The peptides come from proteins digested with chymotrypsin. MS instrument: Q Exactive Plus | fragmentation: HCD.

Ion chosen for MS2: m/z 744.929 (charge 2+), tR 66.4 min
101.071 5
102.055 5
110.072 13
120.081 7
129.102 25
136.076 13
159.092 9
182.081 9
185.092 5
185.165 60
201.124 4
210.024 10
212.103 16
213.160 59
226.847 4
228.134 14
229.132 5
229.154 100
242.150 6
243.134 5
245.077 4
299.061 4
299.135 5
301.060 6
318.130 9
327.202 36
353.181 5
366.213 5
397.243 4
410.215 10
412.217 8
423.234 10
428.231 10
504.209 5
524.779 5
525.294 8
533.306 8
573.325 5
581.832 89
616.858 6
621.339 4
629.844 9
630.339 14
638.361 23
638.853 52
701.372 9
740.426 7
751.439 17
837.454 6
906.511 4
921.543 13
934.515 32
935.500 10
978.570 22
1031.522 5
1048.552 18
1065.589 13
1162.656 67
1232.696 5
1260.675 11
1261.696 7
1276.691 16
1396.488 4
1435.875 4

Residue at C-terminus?
Leucine or isoleucine, i.e. L/I.

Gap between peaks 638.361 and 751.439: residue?
The two peaks differ by 113.078; this matches leucine or isoleucine (L/I), residue mass 113.084.

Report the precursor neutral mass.
1487.843 Da, where the mass equals 2 times (m/z − 1.00728).

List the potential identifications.
- VINPSGGLISKGHPL (confident, 99%)

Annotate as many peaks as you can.
110.072 -> immonium H, 185.092 -> internal-PS, 185.165 -> a2, 201.124 -> internal-IS, 212.103 -> internal-NP, 213.160 -> b2, 228.134 -> internal-IN, 229.154 -> y2, 299.135 -> internal-NPS, 327.202 -> b3, 366.213 -> y3, 410.215 -> internal-SKGH, 412.217 -> internal-INPS, 423.234 -> y4, 533.306 -> y11(2+), 581.832 -> y12(2+), 621.339 -> y6-NH3, 629.844 -> y13-H2O(2+), 630.339 -> y13-NH3(2+), 638.361 -> y6, 638.853 -> y13(2+), 751.439 -> y7, 921.543 -> y9, 978.570 -> y10, 1162.656 -> y12, 1276.691 -> y13

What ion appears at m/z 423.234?
m/z 423.234 is y4: the last 4 residues (GHPL), charge 1+.